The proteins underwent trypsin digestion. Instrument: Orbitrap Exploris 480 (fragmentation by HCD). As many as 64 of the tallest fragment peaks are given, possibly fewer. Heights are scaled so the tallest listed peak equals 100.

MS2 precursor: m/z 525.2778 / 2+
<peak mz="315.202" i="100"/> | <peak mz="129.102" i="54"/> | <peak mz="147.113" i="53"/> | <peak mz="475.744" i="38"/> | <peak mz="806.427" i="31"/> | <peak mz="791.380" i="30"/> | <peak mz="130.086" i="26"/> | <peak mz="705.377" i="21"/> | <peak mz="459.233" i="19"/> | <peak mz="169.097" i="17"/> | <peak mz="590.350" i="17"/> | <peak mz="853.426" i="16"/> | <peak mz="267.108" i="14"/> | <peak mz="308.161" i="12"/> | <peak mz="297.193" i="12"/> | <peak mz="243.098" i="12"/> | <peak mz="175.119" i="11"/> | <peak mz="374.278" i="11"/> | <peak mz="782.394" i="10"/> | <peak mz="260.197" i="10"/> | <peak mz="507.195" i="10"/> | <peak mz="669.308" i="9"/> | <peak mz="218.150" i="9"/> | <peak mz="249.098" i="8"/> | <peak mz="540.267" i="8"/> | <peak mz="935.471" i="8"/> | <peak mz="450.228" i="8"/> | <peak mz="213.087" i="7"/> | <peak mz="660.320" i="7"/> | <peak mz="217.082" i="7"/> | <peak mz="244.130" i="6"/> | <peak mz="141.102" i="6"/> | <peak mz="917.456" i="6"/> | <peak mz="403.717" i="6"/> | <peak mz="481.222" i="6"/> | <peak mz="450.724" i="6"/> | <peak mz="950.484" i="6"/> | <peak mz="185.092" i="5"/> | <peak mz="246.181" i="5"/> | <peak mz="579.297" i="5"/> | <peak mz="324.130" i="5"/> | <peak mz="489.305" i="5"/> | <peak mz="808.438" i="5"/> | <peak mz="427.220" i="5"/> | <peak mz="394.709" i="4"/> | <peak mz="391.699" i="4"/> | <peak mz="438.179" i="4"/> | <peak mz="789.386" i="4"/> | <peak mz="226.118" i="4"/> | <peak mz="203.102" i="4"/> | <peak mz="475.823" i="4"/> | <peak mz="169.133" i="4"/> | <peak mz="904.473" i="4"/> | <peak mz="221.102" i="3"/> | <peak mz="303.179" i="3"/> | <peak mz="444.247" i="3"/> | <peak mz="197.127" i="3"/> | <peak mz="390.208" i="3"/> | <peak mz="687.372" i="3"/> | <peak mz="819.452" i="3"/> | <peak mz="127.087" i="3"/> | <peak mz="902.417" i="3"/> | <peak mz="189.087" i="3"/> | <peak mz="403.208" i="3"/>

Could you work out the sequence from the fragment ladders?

In neutral form, the 2+ precursor at m/z 525.2778 has a mass of 1048.541 Da.

y series, reading in from the C-terminus, initial value water plus a proton (19.018):
y1 175.119: +156.101 = R
y3 403.208: +228.089 = a gap that may be M + P, or N + N (this step gives no order)
y4 540.267: +137.059 = H
y5 669.308: +129.041 = E
y6 782.394: +113.086 = L/I
y7 853.426: +71.032 = A
y8 950.484: +97.058 = P
Last y -> MH+ (whole peptide): 99.06 = V

These steps get as far as VPALEH<228.089>R, leaving the gaps open. Leu and Ile weigh the same, so both are written L.

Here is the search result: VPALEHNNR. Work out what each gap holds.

NN accounts for the 228.089 gap (calc. 228.086).
Calculated mass 1048.541 Da; observed 1048.541 Da.

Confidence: very high, 99%
Fragment annotation: a2 (169.133), y1 (175.119), b2 (197.127), y6++ (391.699), y3 (403.208), y7++ (427.220), y8++ (475.744), y4 (540.267), y5 (669.308), y6 (782.394), y7 (853.426), y8 (950.484)